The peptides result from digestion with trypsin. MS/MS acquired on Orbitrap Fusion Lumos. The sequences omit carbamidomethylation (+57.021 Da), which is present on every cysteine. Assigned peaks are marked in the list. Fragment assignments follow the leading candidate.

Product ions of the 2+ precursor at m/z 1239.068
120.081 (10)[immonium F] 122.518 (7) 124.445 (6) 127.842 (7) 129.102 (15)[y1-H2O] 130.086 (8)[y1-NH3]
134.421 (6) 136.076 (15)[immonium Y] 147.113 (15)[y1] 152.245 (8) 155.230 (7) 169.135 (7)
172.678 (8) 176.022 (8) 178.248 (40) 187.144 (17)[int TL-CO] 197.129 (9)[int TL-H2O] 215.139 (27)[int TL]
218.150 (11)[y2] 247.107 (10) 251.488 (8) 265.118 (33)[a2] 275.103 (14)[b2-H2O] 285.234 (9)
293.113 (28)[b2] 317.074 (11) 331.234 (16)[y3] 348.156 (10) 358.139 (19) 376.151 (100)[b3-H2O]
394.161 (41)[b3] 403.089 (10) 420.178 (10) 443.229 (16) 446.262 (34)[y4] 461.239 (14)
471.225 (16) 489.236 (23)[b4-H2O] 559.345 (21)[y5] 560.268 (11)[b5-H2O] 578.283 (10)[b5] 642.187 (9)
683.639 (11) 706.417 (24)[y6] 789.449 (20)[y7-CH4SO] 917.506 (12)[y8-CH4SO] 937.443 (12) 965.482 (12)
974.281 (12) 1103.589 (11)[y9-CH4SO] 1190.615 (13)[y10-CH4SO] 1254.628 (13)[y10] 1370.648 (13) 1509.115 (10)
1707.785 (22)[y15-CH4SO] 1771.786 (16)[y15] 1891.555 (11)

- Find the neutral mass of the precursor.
  In daltons, 2476.121, from (m/z − 1.00728) × 2.

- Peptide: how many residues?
  Length: 21 residues.

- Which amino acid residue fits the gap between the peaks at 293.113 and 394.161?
  Peak-to-peak difference 101.048; matches threonine (T), residue mass 101.048.

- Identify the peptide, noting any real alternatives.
  EYTLAQGDTEDSWQM[+15.9949]FLDLAK
P(correct): 0.99
Also possible: none